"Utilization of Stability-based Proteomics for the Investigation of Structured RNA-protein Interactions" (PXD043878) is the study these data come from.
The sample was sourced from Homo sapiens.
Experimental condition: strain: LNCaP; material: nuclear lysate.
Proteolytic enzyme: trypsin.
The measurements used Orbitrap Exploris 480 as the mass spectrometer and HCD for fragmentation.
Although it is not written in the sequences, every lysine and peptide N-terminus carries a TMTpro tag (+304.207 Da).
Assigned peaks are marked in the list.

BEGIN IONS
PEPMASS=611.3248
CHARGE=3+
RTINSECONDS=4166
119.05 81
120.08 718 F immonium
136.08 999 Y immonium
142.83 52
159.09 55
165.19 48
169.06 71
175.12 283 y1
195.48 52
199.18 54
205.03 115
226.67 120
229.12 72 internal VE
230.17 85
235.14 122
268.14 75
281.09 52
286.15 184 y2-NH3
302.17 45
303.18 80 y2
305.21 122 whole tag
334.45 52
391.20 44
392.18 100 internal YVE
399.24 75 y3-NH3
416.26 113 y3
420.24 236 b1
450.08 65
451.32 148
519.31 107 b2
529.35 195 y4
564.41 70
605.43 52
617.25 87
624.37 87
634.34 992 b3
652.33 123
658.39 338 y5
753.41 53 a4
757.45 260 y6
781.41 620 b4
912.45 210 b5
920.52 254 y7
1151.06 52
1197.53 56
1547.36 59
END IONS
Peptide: DVDFMYVELIQR 0.99
Chemical formula: C77[13C]7H131N17[15N]2O24S
Theoretical neutral mass: 1830.9511 Da
Precursor error: +0.8 ppm
Bonds covered: 11 of 11
Observed mass: 1830.953 Da